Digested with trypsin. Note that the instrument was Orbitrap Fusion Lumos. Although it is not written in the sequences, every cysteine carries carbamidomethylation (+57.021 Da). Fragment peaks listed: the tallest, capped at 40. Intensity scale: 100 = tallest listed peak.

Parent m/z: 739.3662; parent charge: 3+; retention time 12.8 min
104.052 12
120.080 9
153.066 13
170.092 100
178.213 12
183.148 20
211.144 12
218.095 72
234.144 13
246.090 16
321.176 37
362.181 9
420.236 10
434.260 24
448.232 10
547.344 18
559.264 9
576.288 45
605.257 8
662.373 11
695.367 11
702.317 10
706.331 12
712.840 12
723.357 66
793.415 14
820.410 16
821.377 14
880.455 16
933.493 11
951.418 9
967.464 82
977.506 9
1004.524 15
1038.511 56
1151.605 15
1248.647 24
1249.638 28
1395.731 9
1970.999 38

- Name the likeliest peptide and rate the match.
  NMPVNHQFPLASSMDLLSSK (0.99)

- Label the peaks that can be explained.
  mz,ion
104.052,immonium M
120.080,immonium F
183.148,internal PL-CO
211.144,internal PL
218.095,a2
234.144,y2
246.090,b2
321.176,y3
434.260,y4
448.232,internal PVNH
547.344,y5
576.288,internal PVNHQ
662.373,y6
723.357,internal PVNHQF
793.415,y7
821.377,b7
880.455,y8
951.418,b8-NH3
967.464,y9
977.506,y18-NH3²⁺
1038.511,y10
1151.605,y11
1248.647,y12
1395.731,y13
1970.999,y18

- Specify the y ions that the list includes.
  y2, y3, y4, y5, y6, y7, y8, y9, y10, y11, y12, y13 and y18.